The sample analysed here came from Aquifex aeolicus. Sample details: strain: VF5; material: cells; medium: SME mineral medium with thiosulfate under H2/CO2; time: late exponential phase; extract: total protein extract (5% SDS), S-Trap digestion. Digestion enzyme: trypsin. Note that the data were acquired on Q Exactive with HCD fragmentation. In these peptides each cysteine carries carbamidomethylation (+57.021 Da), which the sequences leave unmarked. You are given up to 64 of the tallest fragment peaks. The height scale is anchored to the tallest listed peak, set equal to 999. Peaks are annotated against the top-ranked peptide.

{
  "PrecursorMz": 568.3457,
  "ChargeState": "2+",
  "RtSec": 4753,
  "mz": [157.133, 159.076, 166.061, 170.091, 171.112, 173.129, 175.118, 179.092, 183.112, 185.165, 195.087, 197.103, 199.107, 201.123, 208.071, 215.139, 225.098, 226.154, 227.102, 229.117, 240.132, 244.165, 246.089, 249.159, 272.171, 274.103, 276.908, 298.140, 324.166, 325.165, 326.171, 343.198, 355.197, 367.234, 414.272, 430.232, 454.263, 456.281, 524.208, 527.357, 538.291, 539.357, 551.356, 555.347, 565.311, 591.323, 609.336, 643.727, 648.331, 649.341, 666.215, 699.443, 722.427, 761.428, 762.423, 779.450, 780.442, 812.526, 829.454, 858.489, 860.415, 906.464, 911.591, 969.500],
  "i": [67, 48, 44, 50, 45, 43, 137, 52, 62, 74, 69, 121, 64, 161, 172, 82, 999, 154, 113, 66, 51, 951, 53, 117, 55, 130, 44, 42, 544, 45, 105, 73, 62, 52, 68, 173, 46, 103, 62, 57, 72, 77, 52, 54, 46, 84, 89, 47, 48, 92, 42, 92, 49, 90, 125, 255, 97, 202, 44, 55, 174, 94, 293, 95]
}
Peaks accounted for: 244.17 [y2], 414.27 [y4], 527.36 [y5], 699.44 [y7], 812.53 [y8], 911.59 [y9], 225.10 [b2], 324.17 [b3], 538.29 [b5], 609.34 [b6], 722.43 [b7], 779.45 [b8], 226.15 [y2-H2O], 591.32 [b6-H2O], 761.43 [b8-H2O], 197.10 [a2], 171.11 [internal IG], 215.14 [internal LT], 343.20 [internal TAIG]
Rank 1: SHVLTAIGIPK
Confidence in the match: near certain, 99%
Modified residues: none
Chemical formula: C52H90N14O14
Matched intensity: 55%
Bonds covered: 8 of 10
Cleavage: one end was not made by the enzyme
Stretches of unproven order: S1-H2, P10-K11